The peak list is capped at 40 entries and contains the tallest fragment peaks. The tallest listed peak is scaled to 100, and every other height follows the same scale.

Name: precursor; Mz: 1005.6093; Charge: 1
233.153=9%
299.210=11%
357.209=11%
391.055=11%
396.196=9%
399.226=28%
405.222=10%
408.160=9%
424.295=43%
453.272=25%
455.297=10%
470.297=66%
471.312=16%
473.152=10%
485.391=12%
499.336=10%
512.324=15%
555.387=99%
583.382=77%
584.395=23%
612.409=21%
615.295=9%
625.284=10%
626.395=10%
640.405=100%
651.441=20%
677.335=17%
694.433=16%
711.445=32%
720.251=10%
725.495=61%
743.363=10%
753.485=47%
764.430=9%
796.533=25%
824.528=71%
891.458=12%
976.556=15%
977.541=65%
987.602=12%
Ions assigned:
764.430,y7
470.297,b4
583.382,b5 +I
640.405,b6 +G
753.485,b7 +L
824.528,b8 +A
453.272,b4-NH3
555.387,a5
612.409,a6
725.495,a7
796.533,a8
987.602,precursor-H2O
399.226,int LDIG
584.395,b5 isotope
Peptide: KILDIGLAY (98%)
Modified residues: none; Formula: C48H80N10O13; Precursor error: +11.3 ppm; Intensity explained: 62%; Backbone bonds with an ion: 6 of 8; Protein match: Vacuolar protein sorting-associated protein 41 homolog (VPS41, P49754); Measured neutral mass: 1004.602 Da; Residues the ladder does not order: K1-I2, L3-D4

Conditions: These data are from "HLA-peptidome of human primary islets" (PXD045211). Sample source (organism): Homo sapiens. Islets lysed by bead beating in IGEPAL buffer; HLA-I complexes immunoprecipitated with W6/32 beads, peptides acid-eluted, 5 kDa filtered, C18 cleaned; nanoElute Aurora C18 60 min gradient on timsTOF SCP, DDA-PASEF. Conditions of this sample: material: pancreatic islets; clinical group: non-diabetic donor; treatment: none (untreated); extract: HLA class I-bound peptides (W6/32 immunoprecipitation). Enzyme field: none; sample not digested. For these measurements the instrument was timsTOF SCP.